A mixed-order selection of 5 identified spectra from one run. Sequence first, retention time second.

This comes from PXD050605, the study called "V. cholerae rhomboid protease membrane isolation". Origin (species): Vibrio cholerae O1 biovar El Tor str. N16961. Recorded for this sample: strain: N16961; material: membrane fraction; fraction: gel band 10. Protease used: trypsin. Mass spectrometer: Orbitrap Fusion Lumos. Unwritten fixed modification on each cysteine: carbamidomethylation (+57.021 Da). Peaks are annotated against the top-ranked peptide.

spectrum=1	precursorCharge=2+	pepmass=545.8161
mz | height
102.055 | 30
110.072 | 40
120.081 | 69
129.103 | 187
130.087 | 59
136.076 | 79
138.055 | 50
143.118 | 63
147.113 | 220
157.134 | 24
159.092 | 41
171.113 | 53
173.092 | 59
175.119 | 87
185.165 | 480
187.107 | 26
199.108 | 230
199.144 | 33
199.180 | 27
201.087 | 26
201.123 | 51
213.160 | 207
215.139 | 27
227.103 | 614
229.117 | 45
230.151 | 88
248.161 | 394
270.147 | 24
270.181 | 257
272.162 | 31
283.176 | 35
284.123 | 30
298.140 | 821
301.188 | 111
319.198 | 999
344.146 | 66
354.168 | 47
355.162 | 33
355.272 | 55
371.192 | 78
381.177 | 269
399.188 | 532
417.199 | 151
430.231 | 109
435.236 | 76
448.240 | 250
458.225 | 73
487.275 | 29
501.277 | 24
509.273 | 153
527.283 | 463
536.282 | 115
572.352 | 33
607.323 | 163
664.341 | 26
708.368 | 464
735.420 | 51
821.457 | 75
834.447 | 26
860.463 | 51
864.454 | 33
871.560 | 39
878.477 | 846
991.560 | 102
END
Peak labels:
ion	m/z
y8	878.48
a2	185.17
y6	708.37
b3	270.18
b2	213.16
y5	607.32
y4	536.28
y9	991.56
y1	175.12
Imm-Y	136.08
internal-TATP	371.19
y3	435.24
y7	821.46
y8-H2O	860.46
internal-GLT	272.16
y9-H2O^2	487.28
internal-ATP	270.15
Proposed peptides:
1. VLGLTATPYR, very strong
Recorded at 19.9 min

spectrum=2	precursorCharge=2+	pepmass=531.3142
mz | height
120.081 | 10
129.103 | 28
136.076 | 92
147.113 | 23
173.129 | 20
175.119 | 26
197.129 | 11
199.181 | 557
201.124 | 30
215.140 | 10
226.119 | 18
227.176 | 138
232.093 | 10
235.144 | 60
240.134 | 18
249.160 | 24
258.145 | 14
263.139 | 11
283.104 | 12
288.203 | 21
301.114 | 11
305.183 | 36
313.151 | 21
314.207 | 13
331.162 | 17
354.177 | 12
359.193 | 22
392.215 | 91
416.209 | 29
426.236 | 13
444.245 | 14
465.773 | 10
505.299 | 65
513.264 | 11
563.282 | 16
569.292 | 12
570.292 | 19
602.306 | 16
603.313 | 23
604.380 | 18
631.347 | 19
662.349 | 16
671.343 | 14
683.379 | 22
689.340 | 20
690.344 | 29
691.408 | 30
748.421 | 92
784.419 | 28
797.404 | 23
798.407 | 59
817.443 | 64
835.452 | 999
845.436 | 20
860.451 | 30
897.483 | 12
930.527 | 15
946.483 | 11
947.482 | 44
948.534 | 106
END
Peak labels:
ion	m/z
y9	835.45
a2	199.18
b2	227.18
y10	948.53
y8	748.42
y4	392.22
y5	505.30
y9-H2O	817.44
y3	305.18
internal-IS	201.12
y1-H2O	129.10
y1	147.11
internal-LSGT	359.19
internal-IS-CO	173.13
internal-ISG-H2O	240.13
internal-SGSV	331.16
y10-H2O	930.53
internal-ISG	258.15
b3	314.21
internal-SGS	232.09
Proposed peptides:
1. IISGSVLSGTK, very strong
Recorded at 16.6 min

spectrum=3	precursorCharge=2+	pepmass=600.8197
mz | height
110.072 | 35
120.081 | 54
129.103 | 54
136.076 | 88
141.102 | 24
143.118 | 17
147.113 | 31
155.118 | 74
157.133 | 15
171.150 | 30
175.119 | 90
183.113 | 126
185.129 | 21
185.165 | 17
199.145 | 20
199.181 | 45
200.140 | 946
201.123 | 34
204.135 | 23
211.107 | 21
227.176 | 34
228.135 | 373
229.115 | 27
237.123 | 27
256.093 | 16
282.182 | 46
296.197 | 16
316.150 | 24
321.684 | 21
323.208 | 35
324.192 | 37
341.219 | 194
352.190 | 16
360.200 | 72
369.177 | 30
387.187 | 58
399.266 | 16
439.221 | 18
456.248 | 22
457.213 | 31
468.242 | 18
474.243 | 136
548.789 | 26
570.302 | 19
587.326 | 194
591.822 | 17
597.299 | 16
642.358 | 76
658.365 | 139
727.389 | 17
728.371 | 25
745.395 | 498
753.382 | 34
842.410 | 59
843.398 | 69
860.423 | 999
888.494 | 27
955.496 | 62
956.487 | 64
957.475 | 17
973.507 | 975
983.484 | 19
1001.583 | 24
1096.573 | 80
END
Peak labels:
ion	m/z
y8	860.42
y9	973.51
a2	200.14
y7	745.40
b2	228.14
b3	341.22
y5	587.33
y6	658.37
y4	474.24
y1	175.12
y3	360.20
y8-NH3	843.40
y9-NH3	956.49
y9-H2O	955.50
y8-H2O	842.41
internal-LDSA	387.19
internal-LL-CO	199.18
b3-NH3	324.19
b3-H2O	323.21
internal-LL	227.18
y4-NH3	457.21
y7-NH3	728.37
internal-LDS	316.15
b4	456.25
b2-NH3	211.11
internal-AL	185.13
y5-NH3	570.30
b4-NH3	439.22
internal-AL-CO	157.13
Proposed peptides:
1. NLLDSALNGQR, very strong
Recorded at 21.1 min

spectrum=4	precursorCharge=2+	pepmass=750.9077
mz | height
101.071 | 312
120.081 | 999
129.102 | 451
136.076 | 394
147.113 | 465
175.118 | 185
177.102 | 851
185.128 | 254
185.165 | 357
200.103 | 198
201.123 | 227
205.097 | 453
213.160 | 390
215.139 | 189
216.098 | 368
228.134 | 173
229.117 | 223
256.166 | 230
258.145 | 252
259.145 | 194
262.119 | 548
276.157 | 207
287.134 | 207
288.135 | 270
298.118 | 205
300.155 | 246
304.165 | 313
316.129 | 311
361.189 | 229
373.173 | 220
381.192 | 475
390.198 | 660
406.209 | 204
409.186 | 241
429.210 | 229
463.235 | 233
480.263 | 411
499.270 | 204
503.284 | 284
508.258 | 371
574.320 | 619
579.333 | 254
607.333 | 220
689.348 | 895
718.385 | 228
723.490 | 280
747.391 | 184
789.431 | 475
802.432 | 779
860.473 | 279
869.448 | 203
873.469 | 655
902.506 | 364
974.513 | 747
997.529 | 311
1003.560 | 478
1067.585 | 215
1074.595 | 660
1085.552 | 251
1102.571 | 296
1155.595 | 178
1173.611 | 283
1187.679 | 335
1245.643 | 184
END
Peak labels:
ion	m/z
Imm-F	120.08
y1	147.11
y1-H2O	129.10
y9	997.53
y8	860.47
y2-H2O	258.15
b3	256.17
b10	1067.59
y2	276.16
y9^2	499.27
b8	869.45
y11	1245.64
y7	747.39
Proposed peptides:
1. AAITFHLDVVSAEK, very strong
Probably co-isolated: GFGFVVIAASQAQTAIDALNEK (3+), giving b2 205.10, b3 262.12, y3 390.20, b4 409.19, y4 503.28, b5 508.26, y5 574.32, y6 689.35, y7 802.43, y8 873.47, y9 974.51, y10 1102.57, y11 1173.61
Recorded at 25.1 min

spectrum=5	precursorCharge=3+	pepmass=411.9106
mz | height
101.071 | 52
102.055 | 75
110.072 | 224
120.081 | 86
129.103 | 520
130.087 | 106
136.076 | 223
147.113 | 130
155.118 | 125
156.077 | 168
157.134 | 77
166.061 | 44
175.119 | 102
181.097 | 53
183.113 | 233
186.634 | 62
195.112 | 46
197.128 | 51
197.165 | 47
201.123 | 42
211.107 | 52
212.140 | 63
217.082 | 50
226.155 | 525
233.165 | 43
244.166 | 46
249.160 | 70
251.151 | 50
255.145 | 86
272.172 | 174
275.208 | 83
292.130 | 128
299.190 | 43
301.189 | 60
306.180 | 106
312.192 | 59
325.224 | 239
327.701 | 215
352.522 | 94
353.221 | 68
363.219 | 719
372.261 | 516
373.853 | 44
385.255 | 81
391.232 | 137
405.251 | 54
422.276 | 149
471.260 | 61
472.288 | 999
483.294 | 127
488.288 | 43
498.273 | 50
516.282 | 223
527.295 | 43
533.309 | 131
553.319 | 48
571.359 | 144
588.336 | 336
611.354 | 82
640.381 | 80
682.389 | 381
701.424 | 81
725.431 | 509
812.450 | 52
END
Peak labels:
ion	m/z
y1-H2O	129.10
y3	372.26
y5	588.34
Imm-Y	136.08
b4-NH3	516.28
b4	533.31
y1	147.11
y4-H2O	483.29
y1-NH3	130.09
y2	275.21
y6	701.42
Imm-E	102.06
y3^2	186.63
b8-H2O^2	471.26
b3	405.25
y7-NH3	812.45
Imm-Q	101.07
y9^2	553.32
Proposed peptides:
1. KLYQISEPKK, very strong
Recorded at 13.4 min